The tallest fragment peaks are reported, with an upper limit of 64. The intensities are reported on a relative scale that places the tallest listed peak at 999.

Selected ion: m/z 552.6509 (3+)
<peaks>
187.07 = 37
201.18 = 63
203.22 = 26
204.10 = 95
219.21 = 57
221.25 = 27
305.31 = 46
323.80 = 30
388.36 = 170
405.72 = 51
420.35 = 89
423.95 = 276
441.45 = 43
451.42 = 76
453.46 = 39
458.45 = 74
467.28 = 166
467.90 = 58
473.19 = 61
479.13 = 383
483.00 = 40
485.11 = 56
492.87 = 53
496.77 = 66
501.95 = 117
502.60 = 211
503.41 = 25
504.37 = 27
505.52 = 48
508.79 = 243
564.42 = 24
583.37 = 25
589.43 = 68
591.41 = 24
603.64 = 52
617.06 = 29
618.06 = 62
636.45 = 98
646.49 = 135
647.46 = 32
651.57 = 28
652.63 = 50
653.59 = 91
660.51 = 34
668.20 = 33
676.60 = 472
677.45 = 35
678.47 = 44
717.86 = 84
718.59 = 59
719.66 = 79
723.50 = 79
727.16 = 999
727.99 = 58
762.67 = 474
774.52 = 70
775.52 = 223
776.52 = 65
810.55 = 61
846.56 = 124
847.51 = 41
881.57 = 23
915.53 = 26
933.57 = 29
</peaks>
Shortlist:
- [iTRAQ8plex]-DLLEASSK[iTRAQ8plex]AN, probability 99%
Modifications: an iTRAQ 8-plex tag on the N-terminus and an iTRAQ 8-plex tag on K8 | Precursor mass error: -2.6 ppm | Share of listed intensity explained: 51% | Neutral mass: 1654.931 Da | Order not shown by the fragments: none
Peak assignments:
<peaks>
187.07 = 37 "n/a"
201.18 = 63 "n/a"
203.22 = 26 "n/a"
204.10 = 95 "y2+"
219.21 = 57 "n/a"
221.25 = 27 "n/a"
305.31 = 46 "n/a"
323.80 = 30 "n/a"
388.36 = 170 "b4++"
405.72 = 51 "n/a"
420.35 = 89 "b1+"
423.95 = 276 "b5++"
441.45 = 43 "y6++"
451.42 = 76 "n/a"
453.46 = 39 "n/a"
458.45 = 74 "n/a"
467.28 = 166 "b6++"
467.90 = 58 "n/a"
473.19 = 61 "n/a"
479.13 = 383 "n/a"
483.00 = 40 "n/a"
485.11 = 56 "n/a"
492.87 = 53 "n/a"
496.77 = 66 "n/a"
501.95 = 117 "b7-H2O++"
502.60 = 211 "n/a"
503.41 = 25 "n/a"
504.37 = 27 "n/a"
505.52 = 48 "n/a"
508.79 = 243 "n/a"
564.42 = 24 "n/a"
583.37 = 25 "n/a"
589.43 = 68 "n/a"
591.41 = 24 "n/a"
603.64 = 52 "n/a"
617.06 = 29 "n/a"
618.06 = 62 "n/a"
636.45 = 98 "y3+"
646.49 = 135 "b3+"
647.46 = 32 "b3+ isotope"
651.57 = 28 "n/a"
652.63 = 50 "n/a"
653.59 = 91 "n/a"
660.51 = 34 "n/a"
668.20 = 33 "n/a"
676.60 = 472 "n/a"
677.45 = 35 "n/a"
678.47 = 44 "n/a"
717.86 = 84 "n/a"
718.59 = 59 "n/a"
719.66 = 79 "n/a"
723.50 = 79 "y4+"
727.16 = 999 "b8++"
727.99 = 58 "n/a"
762.67 = 474 "b9++"
774.52 = 70 "n/a"
775.52 = 223 "b4+"
776.52 = 65 "b4+ isotope"
810.55 = 61 "y5+"
846.56 = 124 "b5+"
847.51 = 41 "b5+ isotope"
881.57 = 23 "y6+"
915.53 = 26 "b6-H2O+"
933.57 = 29 "b6+"
</peaks>

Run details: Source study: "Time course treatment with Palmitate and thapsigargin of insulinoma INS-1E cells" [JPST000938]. The biological source of the sample is Rattus rattus. Digestion: trypsin. For these measurements the instrument was LTQ Orbitrap Velos and fragmentation was done by CID. Low-resolution MS/MS; allow 0.5 m/z on fragment masses.